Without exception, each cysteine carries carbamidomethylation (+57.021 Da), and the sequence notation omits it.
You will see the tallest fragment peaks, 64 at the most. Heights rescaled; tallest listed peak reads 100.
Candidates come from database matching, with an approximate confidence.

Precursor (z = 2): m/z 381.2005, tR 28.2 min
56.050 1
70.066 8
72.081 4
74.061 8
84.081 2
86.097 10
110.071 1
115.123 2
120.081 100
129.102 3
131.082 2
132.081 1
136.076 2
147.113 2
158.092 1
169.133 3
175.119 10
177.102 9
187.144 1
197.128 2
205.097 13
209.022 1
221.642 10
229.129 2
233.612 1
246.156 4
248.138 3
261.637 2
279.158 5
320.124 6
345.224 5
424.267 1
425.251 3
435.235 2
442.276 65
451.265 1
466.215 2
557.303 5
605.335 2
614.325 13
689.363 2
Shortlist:
1. FGDPVAR	0.99
Chemical formula: C34H52N10O10
Calculated mass: 760.3868 Da
Explained intensity: 84%
Bond coverage: 6 of 6
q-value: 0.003
Source protein: Polyphosphate glucokinase (RAM_13220, A0A9R0NUY5)
Protein positions: 124-130
Fragment ions:
56.050 1 ?
70.066 8 imm P
72.081 4 imm V
74.061 8 ?
84.081 2 ?
86.097 10 ?
110.071 1 ?
115.123 2 ?
120.081 100 imm F
129.102 3 ?
131.082 2 ?
132.081 1 ?
136.076 2 ?
147.113 2 ?
158.092 1 y1-NH3
169.133 3 internal PV-CO
175.119 10 y1
177.102 9 a2
187.144 1 ?
197.128 2 internal PV
205.097 13 b2
209.022 1 ?
221.642 10 y4²⁺
229.129 2 y2-NH3
233.612 1 ?
246.156 4 y2
248.138 3 ?
261.637 2 ?
279.158 5 y5²⁺
320.124 6 b3
345.224 5 y3
424.267 1 y4-H2O
425.251 3 y4-NH3
435.235 2 ?
442.276 65 y4
451.265 1 ?
466.215 2 ?
557.303 5 y5
605.335 2 ?
614.325 13 y6
689.363 2 ?

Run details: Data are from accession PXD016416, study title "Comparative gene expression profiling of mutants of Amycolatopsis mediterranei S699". The sample material stems from Amycolatopsis mediterranei S699. The protein sample was treated with trypsin for digestion. Measured on Q Exactive.